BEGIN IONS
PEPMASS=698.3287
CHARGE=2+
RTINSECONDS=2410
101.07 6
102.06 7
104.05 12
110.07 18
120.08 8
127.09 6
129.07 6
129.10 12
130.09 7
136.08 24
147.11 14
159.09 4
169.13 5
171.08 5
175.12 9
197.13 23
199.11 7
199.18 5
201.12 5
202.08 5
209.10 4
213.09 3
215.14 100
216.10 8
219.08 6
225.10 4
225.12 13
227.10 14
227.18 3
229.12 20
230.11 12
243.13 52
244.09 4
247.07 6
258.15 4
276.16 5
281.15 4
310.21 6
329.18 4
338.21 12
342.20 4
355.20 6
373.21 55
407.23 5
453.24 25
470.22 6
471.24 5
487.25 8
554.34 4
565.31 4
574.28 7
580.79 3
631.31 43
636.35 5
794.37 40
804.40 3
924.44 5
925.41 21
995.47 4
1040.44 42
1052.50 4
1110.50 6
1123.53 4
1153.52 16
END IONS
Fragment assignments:
y1: 147.11
y2: 276.16
y3: 373.21
y4: 487.25
y5: 574.28
y6: 631.31
y7: 794.37
y8: 925.41
y9: 1040.44
y10: 1153.52
b2: 243.13
b4: 471.24
y1-H2O: 129.10
y1-NH3: 130.09
y2-H2O: 258.15
y3-H2O: 355.20
y4-NH3: 470.22
b2-H2O: 225.12
b3-H2O: 338.21
b4-H2O: 453.24
a1: 102.06
a2: 215.14
internal-PE-CO: 199.11
internal-LI-CO: 199.18
internal-ID-CO: 201.12
internal-SN: 202.08
internal-DM-CO: 219.08
internal-PE: 227.10
internal-LI: 227.18
internal-ID: 229.12
internal-DM: 247.07
internal-LID: 342.20
M immonium: 104.05
Y immonium: 136.08
Putative peptide: ELIDMYGSNPEK [very high, 99%]
Chemical formula: C60H94N14O22S
Monoisotopic mass: 1394.6388 Da
Precursor mass error: +2.9 ppm
Observed mass: 1394.643 Da

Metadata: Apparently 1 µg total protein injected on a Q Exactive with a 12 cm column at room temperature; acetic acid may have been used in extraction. The proteins were cleaved with trypsin. Fragmentation by HCD.